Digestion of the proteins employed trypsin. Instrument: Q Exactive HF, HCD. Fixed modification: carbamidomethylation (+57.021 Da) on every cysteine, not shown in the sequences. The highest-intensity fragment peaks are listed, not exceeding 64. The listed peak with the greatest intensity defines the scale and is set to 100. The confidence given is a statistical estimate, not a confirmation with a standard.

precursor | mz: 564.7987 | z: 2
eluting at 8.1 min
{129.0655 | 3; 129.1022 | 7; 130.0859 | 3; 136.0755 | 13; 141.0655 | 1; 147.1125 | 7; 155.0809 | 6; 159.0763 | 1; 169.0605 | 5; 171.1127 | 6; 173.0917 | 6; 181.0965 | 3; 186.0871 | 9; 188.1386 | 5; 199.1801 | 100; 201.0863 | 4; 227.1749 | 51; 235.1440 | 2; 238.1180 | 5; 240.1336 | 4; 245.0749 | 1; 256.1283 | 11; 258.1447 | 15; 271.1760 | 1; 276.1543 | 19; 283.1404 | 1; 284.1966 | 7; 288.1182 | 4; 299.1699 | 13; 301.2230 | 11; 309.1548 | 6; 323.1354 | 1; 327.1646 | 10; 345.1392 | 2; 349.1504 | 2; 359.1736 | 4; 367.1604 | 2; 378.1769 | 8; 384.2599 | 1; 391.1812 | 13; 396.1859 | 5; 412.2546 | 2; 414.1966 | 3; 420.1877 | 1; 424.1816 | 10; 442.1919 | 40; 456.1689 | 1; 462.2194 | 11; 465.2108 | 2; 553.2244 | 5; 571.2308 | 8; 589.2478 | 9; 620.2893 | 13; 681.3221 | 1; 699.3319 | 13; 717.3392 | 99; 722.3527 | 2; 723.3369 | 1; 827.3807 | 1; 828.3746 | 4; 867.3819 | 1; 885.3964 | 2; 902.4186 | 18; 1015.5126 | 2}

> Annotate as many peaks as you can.
199.18 → a2
717.34 → y7
227.17 → b2
442.19 → internal-PGTAD
276.15 → y2
902.42 → y9
258.14 → y2-H2O
299.17 → internal-LGQ
620.29 → y6
391.18 → y3
699.33 → y7-H2O
256.13 → internal-PGT
462.22 → y4
327.16 → internal-PGTA
186.09 → internal-GQ
571.23 → internal-PGTADE
284.20 → b3
129.10 → y1-H2O
147.11 → y1
155.08 → internal-PG
173.09 → internal-TA
171.11 → internal-LG
238.12 → internal-PGT-H2O
359.17 → y7++
288.12 → internal-TAD
828.37 → y8-NH3
130.09 → y1-NH3
414.20 → y8-H2O++
885.40 → y9-NH3
412.25 → b4
1015.51 → y10
345.14 → internal-GTAD
159.08 → internal-GT
141.07 → internal-GT-H2O
384.26 → a4
283.14 → internal-GQP
245.07 → internal-DE
827.38 → y8-H2O

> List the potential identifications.
LLGQPGTADEK [99%]